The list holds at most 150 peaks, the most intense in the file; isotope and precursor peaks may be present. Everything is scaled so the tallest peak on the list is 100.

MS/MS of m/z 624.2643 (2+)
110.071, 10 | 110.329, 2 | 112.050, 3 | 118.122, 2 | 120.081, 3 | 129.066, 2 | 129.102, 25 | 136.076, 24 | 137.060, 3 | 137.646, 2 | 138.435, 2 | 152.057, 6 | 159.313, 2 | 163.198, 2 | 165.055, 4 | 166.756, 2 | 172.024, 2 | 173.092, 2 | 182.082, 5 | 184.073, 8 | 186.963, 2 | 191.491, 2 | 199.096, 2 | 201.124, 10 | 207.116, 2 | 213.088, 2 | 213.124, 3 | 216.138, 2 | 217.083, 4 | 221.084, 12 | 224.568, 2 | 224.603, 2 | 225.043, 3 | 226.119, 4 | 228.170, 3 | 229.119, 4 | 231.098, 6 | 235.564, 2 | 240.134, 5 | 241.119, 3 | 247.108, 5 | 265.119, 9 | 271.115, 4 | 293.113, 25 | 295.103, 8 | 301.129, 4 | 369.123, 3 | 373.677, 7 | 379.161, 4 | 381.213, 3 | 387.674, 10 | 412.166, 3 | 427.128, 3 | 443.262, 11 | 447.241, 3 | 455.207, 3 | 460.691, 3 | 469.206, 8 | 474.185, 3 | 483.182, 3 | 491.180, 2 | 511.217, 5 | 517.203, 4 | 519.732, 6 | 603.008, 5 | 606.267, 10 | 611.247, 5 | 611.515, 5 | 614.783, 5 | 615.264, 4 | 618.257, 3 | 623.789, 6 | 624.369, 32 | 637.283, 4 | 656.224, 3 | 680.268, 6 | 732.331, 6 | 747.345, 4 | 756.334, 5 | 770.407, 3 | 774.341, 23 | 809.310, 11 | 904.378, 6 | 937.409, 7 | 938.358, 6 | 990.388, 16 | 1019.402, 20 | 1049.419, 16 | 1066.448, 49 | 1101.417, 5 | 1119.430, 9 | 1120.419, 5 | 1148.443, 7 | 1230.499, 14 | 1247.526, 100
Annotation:
y1 182.08
y3 474.19
y4 611.25
y7 990.39
y8 1119.43
b5 637.28
b6 774.34
b6++ 387.67
b7 937.41
b7++ 469.21
b8 1066.45
y2-H2O 293.11
y8-H2O 1101.42
b2-H2O 240.13
b2-NH3 241.12
b6-H2O 756.33
b6-NH3++ 379.16
b7-NH3++ 460.69
b8-NH3 1049.42
precursor-H2O++ 615.26
precursor 1247.53
internal SEYH 517.20
Imm-H 110.07
Imm-Y 136.08
Matches:
1. KESEYHYEY (very strong)
PTMs: none
Calculated monoisotopic mass: 1246.5142 Da
Precursor error: -0.1 ppm
Cleavages seen: 6 of 8
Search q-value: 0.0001
Protein's organism: Homo sapiens
Residues the ladder does not order: S3-Y5

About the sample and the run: Sample species: Homo sapiens. Sample details: material: primary tumor tissue (sigmoid colon); clinical group: colon adenocarcinoma; extract: HLA class I peptides (W6/32 immunoprecipitation). No protease was used to prepare these peptides. Recorded on Orbitrap Ascend.